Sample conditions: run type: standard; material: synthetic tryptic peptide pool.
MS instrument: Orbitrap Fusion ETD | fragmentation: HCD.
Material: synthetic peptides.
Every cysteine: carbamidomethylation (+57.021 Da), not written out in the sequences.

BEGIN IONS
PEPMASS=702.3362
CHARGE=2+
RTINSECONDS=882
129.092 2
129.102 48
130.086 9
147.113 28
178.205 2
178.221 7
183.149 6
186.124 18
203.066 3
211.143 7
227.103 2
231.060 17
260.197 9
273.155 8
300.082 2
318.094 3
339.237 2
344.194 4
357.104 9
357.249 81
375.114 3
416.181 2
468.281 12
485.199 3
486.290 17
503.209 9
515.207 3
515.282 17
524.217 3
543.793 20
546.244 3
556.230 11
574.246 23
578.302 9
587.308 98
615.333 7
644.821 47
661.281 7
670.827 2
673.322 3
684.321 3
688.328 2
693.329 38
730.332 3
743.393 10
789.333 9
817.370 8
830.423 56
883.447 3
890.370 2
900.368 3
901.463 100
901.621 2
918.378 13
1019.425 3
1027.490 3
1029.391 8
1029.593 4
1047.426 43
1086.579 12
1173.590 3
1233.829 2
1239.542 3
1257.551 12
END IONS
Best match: DDSGKASQEEPLK
Assignment confidence: 0.99
Modified residues: none
Precursor mass error: +0.2 ppm
Share of listed intensity explained: 94%
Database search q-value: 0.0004
Peptide ends: one end was not made by the enzyme
Order not fixed by the main ion series: none
Peak annotations:
129.10  y1-H2O
130.09  y1-NH3
147.11  y1
183.15  internal PL-CO
186.12  internal GK
203.07  a2
211.14  internal PL
227.10  internal EP
231.06  b2
260.20  y2
273.16  internal SGK
300.08  b3-H2O
318.09  b3
339.24  y3-H2O
344.19  internal SGKA
357.10  b4-H2O
357.25  y3
375.11  b4
416.18  internal ASQE
468.28  y4-H2O
485.20  b5-H2O
486.29  y4
503.21  b5
515.21  b10-H2O(2+)
515.28  y9(2+)
524.22  b10(2+)
543.79  y10(2+)
546.24  a6
556.23  b6-H2O
574.25  b6
578.30  y11-H2O(2+)
587.31  y11(2+)
615.33  y5
644.82  y12(2+)
661.28  b7
693.33  p-H2O(2+)
743.39  y6
789.33  b8
830.42  y7
883.45  y8-H2O
900.37  b9-H2O
901.46  y8
918.38  b9
1019.43  a10
1047.43  b10
1086.58  y10
1239.54  b12-H2O
1257.55  b12